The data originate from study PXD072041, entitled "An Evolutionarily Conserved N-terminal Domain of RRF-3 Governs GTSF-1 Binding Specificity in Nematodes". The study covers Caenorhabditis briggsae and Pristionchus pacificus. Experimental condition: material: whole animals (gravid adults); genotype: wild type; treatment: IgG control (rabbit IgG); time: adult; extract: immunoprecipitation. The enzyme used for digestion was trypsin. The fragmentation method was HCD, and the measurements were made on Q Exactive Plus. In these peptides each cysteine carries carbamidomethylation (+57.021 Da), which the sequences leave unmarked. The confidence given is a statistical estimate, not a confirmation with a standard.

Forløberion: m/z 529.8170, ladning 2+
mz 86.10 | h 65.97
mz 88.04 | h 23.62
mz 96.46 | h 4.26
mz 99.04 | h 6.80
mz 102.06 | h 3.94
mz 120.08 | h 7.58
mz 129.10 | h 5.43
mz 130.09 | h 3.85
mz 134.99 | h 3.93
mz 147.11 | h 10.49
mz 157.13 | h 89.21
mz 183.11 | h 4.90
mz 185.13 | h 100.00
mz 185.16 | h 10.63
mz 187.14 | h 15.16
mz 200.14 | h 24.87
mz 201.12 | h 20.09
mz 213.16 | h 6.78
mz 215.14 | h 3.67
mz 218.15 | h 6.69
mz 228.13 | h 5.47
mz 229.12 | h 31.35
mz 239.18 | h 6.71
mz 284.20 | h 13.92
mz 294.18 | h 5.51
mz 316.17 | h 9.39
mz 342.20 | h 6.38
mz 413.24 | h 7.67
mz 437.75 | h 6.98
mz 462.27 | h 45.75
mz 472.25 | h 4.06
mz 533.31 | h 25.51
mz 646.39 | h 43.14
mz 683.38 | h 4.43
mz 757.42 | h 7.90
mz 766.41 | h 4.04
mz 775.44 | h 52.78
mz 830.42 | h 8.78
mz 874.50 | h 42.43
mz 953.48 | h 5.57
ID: ALVELAPFAK
Confidence: secure, 99%
Modified residues: none | Matched intensity: 86% | Bond coverage: 7 of 9 | Observed mass: 1057.619 Da | Stretches of unproven order: A1-L2, P7-F8
Peak annotations:
86.10,imm. L/I
102.06,imm. E
120.08,imm. F
129.10,y1-H2O
130.09,y1-NH3
147.11,y1
157.13,a2
185.13,b2
185.16,internal-LV-CO
200.14,y2-H2O
201.12,y2-NH3
213.16,internal-LV
218.15,y2
229.12,internal-VE
284.20,b3
316.17,internal-APF
342.20,internal-LVE
413.24,b4
437.75,y8^2+
462.27,y4
533.31,y5
646.39,y6
757.42,y7-H2O
775.44,y7
874.50,y8